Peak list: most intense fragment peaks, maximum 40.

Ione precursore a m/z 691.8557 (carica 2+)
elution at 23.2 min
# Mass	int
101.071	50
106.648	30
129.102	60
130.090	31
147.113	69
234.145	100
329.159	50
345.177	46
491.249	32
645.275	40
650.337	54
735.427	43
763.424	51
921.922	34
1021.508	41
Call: (cam)-RDHALLEEQSK (confidence 55%); or RD(cam)HALLEEQSK (confidence 10%); or RDH(cam)ALLEEQSK (confidence 5%); or something unlisted (confidence 30%)
Positional isomers that this scan does not fully resolve.
Marked peaks for the first candidate: 234.145 y2+, 147.113 y1+, 129.102 y1-H2O+, 650.337 b5+, 763.424 b6+, 329.159 b2+, 101.071 imm Q, 345.177 y3-NH3+, 735.427 a6+, 1021.508 b8+, 491.249 y4+

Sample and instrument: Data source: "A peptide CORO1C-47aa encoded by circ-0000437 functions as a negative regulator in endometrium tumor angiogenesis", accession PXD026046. The specimen is from Homo sapiens. Sample details: strain: Ishikawa; material: cells; treatment: anti-HA immunoprecipitation. Peptides were produced with trypsin as the protease. How were the spectra acquired? On LTQ Orbitrap Elite, using HCD.